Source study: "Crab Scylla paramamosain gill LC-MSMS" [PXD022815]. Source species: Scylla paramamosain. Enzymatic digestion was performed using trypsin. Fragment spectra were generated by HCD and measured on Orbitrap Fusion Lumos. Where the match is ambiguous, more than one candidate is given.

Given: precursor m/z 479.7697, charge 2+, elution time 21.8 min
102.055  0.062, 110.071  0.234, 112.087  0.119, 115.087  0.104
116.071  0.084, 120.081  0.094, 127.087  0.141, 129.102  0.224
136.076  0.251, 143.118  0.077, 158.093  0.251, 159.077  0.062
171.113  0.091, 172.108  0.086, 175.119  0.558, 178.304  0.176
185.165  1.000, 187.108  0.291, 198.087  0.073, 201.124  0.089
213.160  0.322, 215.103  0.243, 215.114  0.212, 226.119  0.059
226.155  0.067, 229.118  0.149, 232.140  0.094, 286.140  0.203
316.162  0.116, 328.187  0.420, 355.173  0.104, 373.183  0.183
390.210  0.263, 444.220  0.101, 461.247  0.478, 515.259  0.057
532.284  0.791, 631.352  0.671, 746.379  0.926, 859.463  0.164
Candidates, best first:
1. VLDVAAGTGR | 99%
Modified residues: none
Matched intensity: 82%
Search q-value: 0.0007
Precursor neutral mass: 957.525 Da
Order not shown by the fragments: G7-T8
Explained peaks:
* 112.087 = imm. R-NH3
* 143.118 = internal VA-CO
* 158.093 = y1-NH3
* 159.077 = internal GT
* 171.113 = internal VA
* 175.119 = y1
* 185.165 = a2
* 187.108 = internal DV-CO
* 201.124 = internal LD-CO
* 213.160 = b2
* 215.103 = internal DV
* 215.114 = y2-NH3
* 229.118 = internal LD
* 232.140 = y2
* 286.140 = internal DVA
* 316.162 = y3-NH3
* 328.187 = b3
* 373.183 = y4-NH3
* 390.210 = y4
* 444.220 = y5-NH3
* 461.247 = y5
* 515.259 = y6-NH3
* 532.284 = y6
* 631.352 = y7
* 746.379 = y8
* 859.463 = y9